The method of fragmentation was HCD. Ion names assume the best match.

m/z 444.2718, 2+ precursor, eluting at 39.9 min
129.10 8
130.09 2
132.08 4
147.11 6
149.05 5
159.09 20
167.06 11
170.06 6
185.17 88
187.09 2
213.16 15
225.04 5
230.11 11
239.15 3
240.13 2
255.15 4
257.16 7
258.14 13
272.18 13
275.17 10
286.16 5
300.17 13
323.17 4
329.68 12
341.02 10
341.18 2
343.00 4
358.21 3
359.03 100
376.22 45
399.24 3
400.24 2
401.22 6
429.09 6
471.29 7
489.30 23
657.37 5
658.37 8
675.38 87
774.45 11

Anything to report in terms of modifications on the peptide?
No, nothing to report.

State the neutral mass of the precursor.
(m/z − 1.00728) × 2 = 886.529 Da.

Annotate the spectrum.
{"147.11": "y1 +K", "275.17": "y2 +Q", "376.22": "y3 +T", "489.30": "y4 +L", "675.38": "y5 +W", "774.45": "y6 +V", "213.16": "b2 +LV", "399.24": "b3 +W", "129.10": "y1-H2O", "130.09": "y1-NH3", "257.16": "y2-H2O", "258.14": "y2-NH3", "358.21": "y3-H2O", "471.29": "y4-H2O", "657.37": "y5-H2O", "329.68": "y5-NH3++", "185.17": "a2", "230.11": "TQ internal", "272.18": "WL-CO internal", "286.16": "VW internal", "300.17": "WL internal", "401.22": "WLT internal", "159.09": "W immonium"}

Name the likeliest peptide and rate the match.
1) LVWLTQK 99%

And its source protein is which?
Phosphatidylinositol 3-kinase regulatory subunit beta (PIK3R2, O00459), residues 578 to 584.

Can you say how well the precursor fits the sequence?
Theoretical m/z 444.2711; mass error +1.6 ppm.